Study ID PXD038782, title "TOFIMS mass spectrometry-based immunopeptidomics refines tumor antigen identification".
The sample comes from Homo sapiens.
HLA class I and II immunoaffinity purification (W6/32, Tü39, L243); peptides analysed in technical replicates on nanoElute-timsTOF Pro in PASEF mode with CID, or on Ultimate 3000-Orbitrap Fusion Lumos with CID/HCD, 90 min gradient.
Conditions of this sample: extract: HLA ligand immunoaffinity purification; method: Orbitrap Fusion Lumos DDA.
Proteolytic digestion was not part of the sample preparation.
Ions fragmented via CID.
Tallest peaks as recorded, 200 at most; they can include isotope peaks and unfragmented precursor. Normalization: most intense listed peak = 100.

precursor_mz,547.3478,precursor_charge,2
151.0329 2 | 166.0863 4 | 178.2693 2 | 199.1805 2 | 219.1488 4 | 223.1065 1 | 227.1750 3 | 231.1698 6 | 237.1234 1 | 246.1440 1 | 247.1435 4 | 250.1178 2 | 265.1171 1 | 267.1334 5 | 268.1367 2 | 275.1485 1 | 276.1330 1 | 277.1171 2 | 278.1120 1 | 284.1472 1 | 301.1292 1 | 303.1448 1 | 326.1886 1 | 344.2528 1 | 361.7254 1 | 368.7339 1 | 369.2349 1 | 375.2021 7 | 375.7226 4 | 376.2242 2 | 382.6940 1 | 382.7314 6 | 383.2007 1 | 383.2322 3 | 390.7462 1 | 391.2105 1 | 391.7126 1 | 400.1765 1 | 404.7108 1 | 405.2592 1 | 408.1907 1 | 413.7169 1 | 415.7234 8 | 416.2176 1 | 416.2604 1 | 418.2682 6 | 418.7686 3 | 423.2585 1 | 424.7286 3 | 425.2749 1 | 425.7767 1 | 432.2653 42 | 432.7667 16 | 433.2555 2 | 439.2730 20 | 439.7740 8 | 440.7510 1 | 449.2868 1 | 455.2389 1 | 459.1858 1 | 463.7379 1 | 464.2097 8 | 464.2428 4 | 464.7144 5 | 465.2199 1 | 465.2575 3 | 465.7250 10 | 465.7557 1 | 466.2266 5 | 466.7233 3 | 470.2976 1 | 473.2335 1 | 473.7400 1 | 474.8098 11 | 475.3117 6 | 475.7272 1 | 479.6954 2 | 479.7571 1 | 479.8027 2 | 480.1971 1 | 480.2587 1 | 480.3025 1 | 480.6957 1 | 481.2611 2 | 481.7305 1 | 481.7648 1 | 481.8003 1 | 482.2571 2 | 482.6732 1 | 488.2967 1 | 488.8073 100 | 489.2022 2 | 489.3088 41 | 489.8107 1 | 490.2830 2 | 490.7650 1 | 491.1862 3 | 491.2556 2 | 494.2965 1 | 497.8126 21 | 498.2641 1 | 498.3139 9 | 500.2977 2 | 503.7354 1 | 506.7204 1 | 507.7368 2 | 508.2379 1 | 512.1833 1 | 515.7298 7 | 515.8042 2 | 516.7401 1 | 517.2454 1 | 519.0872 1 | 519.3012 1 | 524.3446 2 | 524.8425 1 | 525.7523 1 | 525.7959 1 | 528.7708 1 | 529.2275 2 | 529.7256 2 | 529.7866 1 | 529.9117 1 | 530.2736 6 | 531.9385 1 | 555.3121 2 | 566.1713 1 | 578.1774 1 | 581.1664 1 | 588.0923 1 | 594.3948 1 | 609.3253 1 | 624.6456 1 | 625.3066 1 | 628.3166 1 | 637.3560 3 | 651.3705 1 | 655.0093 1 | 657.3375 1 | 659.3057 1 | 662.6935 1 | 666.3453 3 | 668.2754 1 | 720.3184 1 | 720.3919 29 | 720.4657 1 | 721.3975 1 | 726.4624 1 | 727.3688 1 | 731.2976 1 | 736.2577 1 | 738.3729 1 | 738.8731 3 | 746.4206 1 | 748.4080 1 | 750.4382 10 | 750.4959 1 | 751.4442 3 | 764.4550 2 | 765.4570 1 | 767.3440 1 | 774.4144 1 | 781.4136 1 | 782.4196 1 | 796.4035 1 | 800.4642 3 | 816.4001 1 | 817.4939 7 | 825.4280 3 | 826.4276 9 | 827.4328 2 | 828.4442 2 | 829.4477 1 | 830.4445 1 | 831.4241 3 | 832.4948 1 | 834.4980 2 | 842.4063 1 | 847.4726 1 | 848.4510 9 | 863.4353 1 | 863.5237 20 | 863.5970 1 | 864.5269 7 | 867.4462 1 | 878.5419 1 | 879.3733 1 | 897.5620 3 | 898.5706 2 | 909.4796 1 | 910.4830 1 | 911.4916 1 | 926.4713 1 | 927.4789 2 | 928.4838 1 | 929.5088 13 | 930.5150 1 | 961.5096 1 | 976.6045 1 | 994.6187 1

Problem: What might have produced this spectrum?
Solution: VPFRHLLLV - 99%

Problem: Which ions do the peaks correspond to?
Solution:
231.17 → y2+
344.25 → y3+
594.39 → y5+
750.50 → y6+
897.56 → y7+
449.29 → y7++
994.62 → y8+
497.81 → y8++
500.30 → b4+
637.36 → b5+
750.44 → b6+
375.72 → b6++
863.52 → b7+
432.27 → b7++
976.60 → b8+
488.81 → b8++
326.19 → b3-H2O+
423.26 → b7-H2O++
479.80 → b8-H2O++
199.18 → internal LL-CO
227.18 → internal LL
651.37 → internal PFRHL
764.46 → internal PFRHLL
376.22 → b6++ isotope
432.77 → b7++ isotope
480.30 → b8-H2O++ isotope
489.31 → b8++ isotope
489.81 → b8++ 2nd isotope
498.31 → y8++ isotope
751.44 → b6+ isotope
765.46 → internal PFRHLL isotope
864.53 → b7+ isotope
898.57 → y7+ isotope
Probably mixed in: VFQPKSLEF (2+), giving y1+ 166.09, b2+ 247.14, b3+ 375.20, y6+ 720.39, b7+ 800.46, y7+ 848.45, b8+ 929.51